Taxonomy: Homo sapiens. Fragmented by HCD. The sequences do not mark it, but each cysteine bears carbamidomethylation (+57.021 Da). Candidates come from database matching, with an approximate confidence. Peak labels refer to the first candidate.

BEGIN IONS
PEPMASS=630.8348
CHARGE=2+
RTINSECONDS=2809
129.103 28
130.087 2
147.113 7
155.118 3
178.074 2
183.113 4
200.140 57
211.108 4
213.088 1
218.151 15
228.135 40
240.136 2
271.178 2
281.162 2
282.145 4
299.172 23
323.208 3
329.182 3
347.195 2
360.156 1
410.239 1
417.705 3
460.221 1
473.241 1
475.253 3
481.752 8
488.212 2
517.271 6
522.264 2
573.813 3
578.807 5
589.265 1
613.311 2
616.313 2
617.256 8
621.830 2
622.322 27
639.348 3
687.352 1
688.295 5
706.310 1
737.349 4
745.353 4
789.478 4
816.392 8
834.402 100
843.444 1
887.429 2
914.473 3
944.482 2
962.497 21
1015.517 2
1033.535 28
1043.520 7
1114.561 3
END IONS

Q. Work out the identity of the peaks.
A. 147.113 y1; 218.151 y2; 347.195 y3; 475.253 y5; 622.322 y6; 737.349 y7; 834.402 y8; 417.705 y8++; 962.497 y9; 481.752 y9++; 1033.535 y10; 517.271 y10++; 573.813 y11++; 228.135 b2; 299.172 b3; 639.348 b6; 843.444 b8; 914.473 b9; 1043.520 b10; 522.264 b10++; 1114.561 b11; 129.103 y1-H2O; 130.087 y1-NH3; 329.182 y3-H2O; 816.392 y8-H2O; 944.482 y9-H2O; 473.241 y9-NH3++; 1015.517 y10-H2O; 211.108 b2-NH3; 281.162 b3-H2O; 282.145 b3-NH3; 410.239 b4-NH3; 200.140 a2; 271.178 a3; 621.830 precursor-H2O++; 213.088 int. PD; 360.156 int. PDF; 488.212 int. PDFGA; 617.256 int. PDFGAE

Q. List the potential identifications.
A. NLAKPDFGAEAK (confidence 99%)

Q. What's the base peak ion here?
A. Peak m/z 834.402 -> y8: the last 8 residues (PDFGAEAK), charge 1+.

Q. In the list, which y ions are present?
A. y1, y2, y3, y5, y6, y7, y8, y9, y10 and y11.

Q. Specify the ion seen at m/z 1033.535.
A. m/z 1033.535 is assigned as y10, that is, the last 10 residues (AKPDFGAEAK), charge 1+.